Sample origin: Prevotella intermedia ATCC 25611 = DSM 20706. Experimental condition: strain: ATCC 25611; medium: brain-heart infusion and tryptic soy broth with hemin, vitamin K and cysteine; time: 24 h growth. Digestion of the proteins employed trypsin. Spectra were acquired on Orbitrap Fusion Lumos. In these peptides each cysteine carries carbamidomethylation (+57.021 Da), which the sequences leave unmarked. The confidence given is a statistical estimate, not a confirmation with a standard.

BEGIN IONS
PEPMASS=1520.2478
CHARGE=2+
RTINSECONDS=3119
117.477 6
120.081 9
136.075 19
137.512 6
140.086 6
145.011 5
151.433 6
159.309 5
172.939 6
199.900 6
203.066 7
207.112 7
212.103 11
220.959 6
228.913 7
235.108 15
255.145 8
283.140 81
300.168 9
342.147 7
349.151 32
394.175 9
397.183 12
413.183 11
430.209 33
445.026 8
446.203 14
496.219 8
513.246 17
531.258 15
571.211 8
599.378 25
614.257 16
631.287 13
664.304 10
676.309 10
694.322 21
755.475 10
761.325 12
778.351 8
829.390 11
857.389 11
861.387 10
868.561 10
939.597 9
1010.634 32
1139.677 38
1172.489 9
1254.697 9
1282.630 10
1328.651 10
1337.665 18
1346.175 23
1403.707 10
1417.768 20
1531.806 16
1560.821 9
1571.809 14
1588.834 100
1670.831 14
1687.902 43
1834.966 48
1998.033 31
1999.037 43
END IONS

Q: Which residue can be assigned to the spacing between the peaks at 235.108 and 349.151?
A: The peaks are 114.043 apart, matching asparagine (N) with residue mass 114.043.

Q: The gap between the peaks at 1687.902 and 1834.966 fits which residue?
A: Observed difference: 147.064. Matching residue: phenylalanine (F). Residue mass: 147.068.

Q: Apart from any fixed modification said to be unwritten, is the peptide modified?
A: Modifications to report: none.

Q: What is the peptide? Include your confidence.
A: {"YANPGQFTYYFVGNYDEAALRPLIEK": "very high"}

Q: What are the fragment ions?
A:
599.38	y5
755.48	y6
868.56	y7
939.60	y8
1010.63	y9
1139.68	y10
1254.70	y11
1417.77	y12
1531.81	y13
1588.83	y14
1687.90	y15
1834.97	y16
1998.03	y17
1346.18	y23^2
235.11	b2
349.15	b3
446.20	b4
631.29	b6
778.35	b7
1571.81	y14-NH3
1337.67	y23-NH3^2
614.26	b6-NH3
761.33	b7-NH3
861.39	b8-H2O
207.11	a2
212.10	NP internal
283.14	ANP internal
397.18	NPGQ internal
430.21	PGQF internal
531.26	PGQFT internal
694.32	PGQFTY internal
120.08	immonium F
136.08	immonium Y
1999.04	y17 iso1

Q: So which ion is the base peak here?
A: The peak at m/z 1588.834 is the ion y14, which here means the last 14 residues (GNYDEAALRPLIEK), charge 1+.

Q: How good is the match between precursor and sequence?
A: Calculated m/z: 1520.2480; error: -0.1 ppm.

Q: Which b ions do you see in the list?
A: b2, b3, b4, b6 and b7.